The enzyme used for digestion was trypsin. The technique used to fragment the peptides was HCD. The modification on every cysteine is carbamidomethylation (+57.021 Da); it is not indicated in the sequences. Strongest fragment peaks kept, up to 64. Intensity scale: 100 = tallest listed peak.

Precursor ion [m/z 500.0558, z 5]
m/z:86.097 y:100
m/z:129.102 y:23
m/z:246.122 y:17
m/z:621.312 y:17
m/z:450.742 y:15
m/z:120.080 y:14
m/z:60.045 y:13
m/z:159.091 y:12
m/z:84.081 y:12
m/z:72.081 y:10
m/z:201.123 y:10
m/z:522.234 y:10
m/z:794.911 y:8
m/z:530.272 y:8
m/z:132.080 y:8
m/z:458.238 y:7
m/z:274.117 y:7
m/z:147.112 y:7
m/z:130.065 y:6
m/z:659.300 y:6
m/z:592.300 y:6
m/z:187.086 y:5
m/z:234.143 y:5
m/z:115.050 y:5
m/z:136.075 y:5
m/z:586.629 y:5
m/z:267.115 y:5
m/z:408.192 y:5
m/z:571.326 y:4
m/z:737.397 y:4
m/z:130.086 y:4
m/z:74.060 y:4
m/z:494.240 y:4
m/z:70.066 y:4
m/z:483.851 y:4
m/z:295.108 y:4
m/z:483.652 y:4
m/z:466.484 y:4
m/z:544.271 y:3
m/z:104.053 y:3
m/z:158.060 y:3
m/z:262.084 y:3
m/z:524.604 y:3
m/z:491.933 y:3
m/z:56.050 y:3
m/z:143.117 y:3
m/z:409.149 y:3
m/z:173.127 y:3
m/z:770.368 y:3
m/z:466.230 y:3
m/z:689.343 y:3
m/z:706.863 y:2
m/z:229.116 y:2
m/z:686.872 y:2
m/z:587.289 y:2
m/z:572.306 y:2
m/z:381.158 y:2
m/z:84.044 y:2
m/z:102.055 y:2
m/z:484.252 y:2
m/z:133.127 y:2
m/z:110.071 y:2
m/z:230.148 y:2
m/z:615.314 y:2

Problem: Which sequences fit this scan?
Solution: M[Oxidation]FIGGLSWDTTKKDLKDYFSK
Est. probability: 99%

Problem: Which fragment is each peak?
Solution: immonium S at 60.05 | y1(2+) at 74.06 | immonium K-NH3 at 84.08 | immonium L/I at 86.10 | immonium M at 104.05 | int GG at 115.05 | immonium F at 120.08 | y1-H2O at 129.10 | y1-NH3 at 130.09 | immonium Y at 136.08 | y1 at 147.11 | immonium W at 159.09 | int LS-CO at 173.13 | int LS at 201.12 | int DL at 229.12 | int TK at 230.15 | y2 at 234.14 | int SW-CO at 246.12 | a2 at 267.12 | int SW at 274.12 | b2 at 295.11 | b3 at 408.19 | y7(2+) at 450.74 | b5-CH4SO at 458.24 | y12(3+) at 491.93 | a5 at 494.24 | b5 at 522.23 | y13(3+) at 530.27 | y4 at 544.27 | y9(2+) at 572.31 | y14(3+) at 592.30 | y15(3+) at 621.31 | y5 at 659.30 | y11(2+) at 686.87 | y12(2+) at 737.40 | y6-NH3 at 770.37 | y13(2+) at 794.91

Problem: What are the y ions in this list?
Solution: y1, y2, y4, y5, y7, y9, y11, y12, y13, y14 and y15.

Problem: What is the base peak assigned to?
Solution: m/z 86.097 is identified as immonium L/I, representing the immonium ion of leucine or isoleucine.

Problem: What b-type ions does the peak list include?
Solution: b2, b3 and b5.

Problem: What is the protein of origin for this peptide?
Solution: Heterogeneous nuclear ribonucleoprotein D0 (HNRNPD, Q14103), residues 99 to 119.